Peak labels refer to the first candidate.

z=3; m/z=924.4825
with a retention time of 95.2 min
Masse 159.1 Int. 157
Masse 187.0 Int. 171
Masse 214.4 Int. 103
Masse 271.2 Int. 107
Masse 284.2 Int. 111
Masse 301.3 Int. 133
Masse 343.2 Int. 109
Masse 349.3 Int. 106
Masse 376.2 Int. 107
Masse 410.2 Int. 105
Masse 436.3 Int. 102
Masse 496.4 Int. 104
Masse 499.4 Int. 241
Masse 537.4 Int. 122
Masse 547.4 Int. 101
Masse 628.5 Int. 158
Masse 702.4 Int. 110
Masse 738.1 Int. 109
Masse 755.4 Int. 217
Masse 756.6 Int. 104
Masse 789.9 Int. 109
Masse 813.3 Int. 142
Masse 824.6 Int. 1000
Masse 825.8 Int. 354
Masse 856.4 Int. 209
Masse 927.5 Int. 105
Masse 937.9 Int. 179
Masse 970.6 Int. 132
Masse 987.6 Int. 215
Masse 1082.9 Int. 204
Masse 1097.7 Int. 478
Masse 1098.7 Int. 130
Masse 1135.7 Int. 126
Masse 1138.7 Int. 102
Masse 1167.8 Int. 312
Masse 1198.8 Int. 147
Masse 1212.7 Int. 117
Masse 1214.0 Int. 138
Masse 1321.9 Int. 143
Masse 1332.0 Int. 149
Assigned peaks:
- 271.2: b2
- 499.4: b4
- 628.5: y5
- 813.3: b7
- 824.6: y7
- 825.8: y7 13C
- 927.5: b8
- 937.9: y8
- 1097.7: b10
- 1098.7: b10 13C
- 1167.8: y10
Leading candidate: NRLDEQGNAVGTGEYETLPVQLVLR
Probability: 0.90
Could also be: nothing close
Modifications: none
Explained intensity: 45%
Taxon: Deinococcus radiodurans
Observed mass: 2770.426 Da

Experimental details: Sample organism: Deinococcus radiodurans R1 = ATCC 13939 = DSM 20539. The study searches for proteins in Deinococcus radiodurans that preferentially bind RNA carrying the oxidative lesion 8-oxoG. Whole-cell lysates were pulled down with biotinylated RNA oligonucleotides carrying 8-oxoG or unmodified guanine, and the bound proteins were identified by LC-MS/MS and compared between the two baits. Experimental condition: strain: R1 (ATCC 13939); material: whole-cell lysate; genotype: wild type; treatment: 8-oxoG-modified RNA bait; medium: TGY; time: harvested at OD600 0.8; extract: RNA affinity pull-down eluate. Protein cleavage by trypsin. Fragmentation type: HCD. Fragment tolerance: 0.5 m/z.